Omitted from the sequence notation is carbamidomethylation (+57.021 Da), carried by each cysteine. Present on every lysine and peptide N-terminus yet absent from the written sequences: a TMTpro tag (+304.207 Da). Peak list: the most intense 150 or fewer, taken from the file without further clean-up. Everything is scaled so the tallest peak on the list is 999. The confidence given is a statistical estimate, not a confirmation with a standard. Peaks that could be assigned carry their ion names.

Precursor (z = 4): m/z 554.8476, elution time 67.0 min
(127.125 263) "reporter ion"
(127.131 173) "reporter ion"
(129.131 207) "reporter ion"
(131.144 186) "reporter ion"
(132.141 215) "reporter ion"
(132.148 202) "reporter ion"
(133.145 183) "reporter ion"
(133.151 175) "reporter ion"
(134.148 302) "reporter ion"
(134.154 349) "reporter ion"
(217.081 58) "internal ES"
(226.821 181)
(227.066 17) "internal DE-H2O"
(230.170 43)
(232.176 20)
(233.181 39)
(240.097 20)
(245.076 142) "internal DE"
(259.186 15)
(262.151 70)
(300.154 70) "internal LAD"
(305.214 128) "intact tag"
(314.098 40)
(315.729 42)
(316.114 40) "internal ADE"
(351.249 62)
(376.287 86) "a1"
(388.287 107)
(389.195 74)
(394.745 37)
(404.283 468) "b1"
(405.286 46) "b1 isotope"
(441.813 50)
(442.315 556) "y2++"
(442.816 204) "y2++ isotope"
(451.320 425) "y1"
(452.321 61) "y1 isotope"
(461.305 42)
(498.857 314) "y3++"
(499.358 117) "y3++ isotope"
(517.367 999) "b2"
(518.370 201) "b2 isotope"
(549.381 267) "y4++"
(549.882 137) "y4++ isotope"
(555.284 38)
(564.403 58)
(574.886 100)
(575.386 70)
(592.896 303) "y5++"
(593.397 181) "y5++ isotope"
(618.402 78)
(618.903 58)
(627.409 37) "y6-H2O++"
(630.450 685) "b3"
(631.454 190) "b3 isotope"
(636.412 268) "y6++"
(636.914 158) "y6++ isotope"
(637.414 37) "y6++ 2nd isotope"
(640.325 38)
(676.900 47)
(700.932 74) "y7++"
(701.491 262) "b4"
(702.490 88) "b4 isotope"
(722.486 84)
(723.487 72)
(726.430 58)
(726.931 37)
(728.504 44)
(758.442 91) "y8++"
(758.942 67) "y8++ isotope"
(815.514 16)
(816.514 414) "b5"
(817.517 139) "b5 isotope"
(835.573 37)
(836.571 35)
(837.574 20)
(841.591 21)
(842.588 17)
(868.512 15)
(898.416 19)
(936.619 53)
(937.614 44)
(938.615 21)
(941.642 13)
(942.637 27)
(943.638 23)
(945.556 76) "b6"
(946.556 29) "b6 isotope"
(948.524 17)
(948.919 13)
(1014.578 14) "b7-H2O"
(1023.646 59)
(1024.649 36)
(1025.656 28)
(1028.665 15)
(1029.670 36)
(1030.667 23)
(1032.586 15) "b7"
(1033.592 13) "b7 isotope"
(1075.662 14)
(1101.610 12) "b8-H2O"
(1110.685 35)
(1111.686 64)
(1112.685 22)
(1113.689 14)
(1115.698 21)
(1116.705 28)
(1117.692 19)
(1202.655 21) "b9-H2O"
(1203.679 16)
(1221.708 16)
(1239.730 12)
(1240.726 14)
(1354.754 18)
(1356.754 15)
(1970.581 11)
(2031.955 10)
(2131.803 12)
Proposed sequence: VLLADESSTIKK
Conf.: 99%
PTMs: only the fixed ones | Molecular formula: C81[13C]21H177N17[15N]6O29 | Precursor error: +0.2 ppm | Bond coverage: 11 of 11 | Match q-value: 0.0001 | Protein's organism: Bdellovibrio bacteriovorus | Measured neutral mass: 2215.361 Da | Order not shown by the fragments: none

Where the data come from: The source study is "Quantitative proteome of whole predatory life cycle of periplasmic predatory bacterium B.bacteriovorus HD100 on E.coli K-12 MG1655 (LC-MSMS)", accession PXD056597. The origin of the sample is Bdellovibrio bacteriovorus HD100. Proteolysis was carried out with trypsin. Instrument: Orbitrap Fusion Lumos.